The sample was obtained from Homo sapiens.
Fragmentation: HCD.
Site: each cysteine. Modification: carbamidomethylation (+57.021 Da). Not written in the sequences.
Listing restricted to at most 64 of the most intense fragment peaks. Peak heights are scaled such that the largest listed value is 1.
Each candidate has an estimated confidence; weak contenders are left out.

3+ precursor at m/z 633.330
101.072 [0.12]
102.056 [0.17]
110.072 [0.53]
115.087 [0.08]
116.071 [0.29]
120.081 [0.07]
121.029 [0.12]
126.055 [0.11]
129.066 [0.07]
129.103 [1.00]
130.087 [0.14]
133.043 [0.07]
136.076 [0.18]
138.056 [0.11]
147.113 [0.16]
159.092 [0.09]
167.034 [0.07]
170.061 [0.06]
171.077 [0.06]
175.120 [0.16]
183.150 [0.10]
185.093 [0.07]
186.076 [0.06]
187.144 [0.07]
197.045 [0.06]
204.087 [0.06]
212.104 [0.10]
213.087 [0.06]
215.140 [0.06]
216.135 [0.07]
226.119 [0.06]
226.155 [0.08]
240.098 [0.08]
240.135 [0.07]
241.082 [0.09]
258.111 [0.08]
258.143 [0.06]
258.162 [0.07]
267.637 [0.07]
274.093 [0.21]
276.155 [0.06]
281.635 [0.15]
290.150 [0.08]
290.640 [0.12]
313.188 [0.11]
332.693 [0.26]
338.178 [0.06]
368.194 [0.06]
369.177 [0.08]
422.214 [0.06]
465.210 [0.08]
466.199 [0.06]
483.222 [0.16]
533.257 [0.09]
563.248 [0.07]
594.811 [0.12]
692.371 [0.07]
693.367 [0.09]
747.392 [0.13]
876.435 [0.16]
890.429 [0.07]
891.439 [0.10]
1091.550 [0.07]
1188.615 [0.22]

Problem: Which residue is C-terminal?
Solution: That is lysine (K).

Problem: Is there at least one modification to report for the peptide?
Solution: The answer is no.

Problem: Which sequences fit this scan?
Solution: QEKNPLPSKETIEQEK
Chance of being right: 0.90

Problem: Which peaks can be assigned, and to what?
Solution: 101.072 a1; 102.056 imm E; 129.103 y1-H2O; 130.087 y1-NH3; 147.113 y1; 185.093 b3-NH3²⁺; 240.098 b2-H2O; 241.082 b2-NH3; 258.111 b2; 258.143 y2-H2O; 276.155 y2; 290.150 b5-H2O²⁺; 290.640 b5-NH3²⁺; 313.188 int(PSK); 368.194 b3-H2O; 369.177 b3-NH3; 483.222 b4-NH3; 533.257 y4; 594.811 y10²⁺; 692.371 b6-H2O; 747.392 y6; 876.435 y7; 1188.615 y10